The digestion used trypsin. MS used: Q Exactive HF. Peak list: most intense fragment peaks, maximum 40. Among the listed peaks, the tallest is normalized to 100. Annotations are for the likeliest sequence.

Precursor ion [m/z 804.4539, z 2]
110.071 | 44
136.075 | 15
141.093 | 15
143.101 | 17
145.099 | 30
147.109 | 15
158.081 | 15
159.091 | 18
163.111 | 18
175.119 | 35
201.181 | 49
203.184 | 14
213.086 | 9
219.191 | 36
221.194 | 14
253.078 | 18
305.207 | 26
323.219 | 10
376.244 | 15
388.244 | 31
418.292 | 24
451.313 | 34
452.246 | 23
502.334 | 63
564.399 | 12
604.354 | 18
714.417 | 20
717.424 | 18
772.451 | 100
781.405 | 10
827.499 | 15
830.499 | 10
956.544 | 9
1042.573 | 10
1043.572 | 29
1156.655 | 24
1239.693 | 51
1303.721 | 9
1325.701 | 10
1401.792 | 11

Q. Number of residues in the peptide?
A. The peptide is 11 residues long.

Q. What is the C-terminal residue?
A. R = arginine.

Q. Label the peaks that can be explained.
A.
- y1, 175.119
- b1, 452.246
- y4, 502.334
- y6, 714.417
- prec-CH4SO^2, 772.451
- b4, 781.405
- y7, 827.499
- y8, 956.544
- b7-CH4SO, 1042.573
- y9, 1043.572
- y10, 1156.655

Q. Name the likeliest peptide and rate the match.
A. [iTRAQ8plex]-M[Oxidation]ISELPDLLTR
Probability correct: 99%

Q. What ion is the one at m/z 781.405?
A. It is b4 at m/z 781.405: the first 4 residues (MISE), charge 1+.